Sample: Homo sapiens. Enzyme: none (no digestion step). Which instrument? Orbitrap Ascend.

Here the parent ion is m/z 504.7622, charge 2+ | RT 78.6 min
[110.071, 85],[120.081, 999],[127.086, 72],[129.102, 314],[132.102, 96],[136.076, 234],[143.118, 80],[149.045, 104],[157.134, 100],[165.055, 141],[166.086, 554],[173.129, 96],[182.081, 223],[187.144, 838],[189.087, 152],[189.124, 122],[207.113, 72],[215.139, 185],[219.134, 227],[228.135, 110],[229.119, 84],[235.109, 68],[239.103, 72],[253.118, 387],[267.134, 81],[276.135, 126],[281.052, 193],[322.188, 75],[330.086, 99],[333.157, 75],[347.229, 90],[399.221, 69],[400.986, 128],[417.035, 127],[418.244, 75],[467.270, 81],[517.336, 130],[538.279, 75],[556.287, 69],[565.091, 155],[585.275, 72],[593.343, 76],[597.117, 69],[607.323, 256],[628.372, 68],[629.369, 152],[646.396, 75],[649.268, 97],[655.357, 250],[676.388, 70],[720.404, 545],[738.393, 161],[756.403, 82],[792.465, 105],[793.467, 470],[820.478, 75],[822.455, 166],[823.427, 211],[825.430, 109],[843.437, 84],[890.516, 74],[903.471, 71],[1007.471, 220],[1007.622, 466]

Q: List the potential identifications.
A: LAHSFVTSF
Match confidence: 0.99
Other possibilities: none close

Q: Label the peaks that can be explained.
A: 110.071 = H immonium | 120.081 = F immonium | 157.134 = a2 | 166.086 = y1 | 235.109 = y2-H2O | 253.118 = y2 | 322.188 = b3 | 538.279 = b5-H2O | 556.287 = b5 | 655.357 = b6 | 738.393 = b7-H2O | 756.403 = b7 | 825.430 = b8-H2O | 843.437 = b8